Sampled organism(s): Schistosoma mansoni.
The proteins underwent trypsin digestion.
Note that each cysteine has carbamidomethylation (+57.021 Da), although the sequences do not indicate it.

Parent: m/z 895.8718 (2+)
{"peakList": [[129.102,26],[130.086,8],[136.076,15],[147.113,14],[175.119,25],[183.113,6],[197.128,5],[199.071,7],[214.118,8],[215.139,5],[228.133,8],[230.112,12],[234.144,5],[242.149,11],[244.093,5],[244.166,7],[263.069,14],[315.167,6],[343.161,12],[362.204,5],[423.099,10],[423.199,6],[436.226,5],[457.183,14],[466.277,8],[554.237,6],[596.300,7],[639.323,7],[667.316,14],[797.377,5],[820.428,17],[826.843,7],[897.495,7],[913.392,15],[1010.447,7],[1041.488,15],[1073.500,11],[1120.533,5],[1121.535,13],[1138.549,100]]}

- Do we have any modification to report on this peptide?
  Yes, this peptide has oxidation on M1.

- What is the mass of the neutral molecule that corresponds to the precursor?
  It is 1789.729 Da, since (m/z − 1.00728) × 2 gives that value.

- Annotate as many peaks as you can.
  147.11 is y1; 466.28 is y3; 797.38 is y6; 1041.49 is y8; 1138.55 is y9; 263.07 is b2; 423.10 is b3; 129.10 is y1-18; 130.09 is y1-17; 1120.53 is y9-18; 199.07 is b2-64; 136.08 is Imm-Y

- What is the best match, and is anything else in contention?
  M[+15.9949]DCTEPPFSEDRYK - very strong, 99%

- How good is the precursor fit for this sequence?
  That is an error of +0.2 ppm, since the calculated m/z is 895.8716.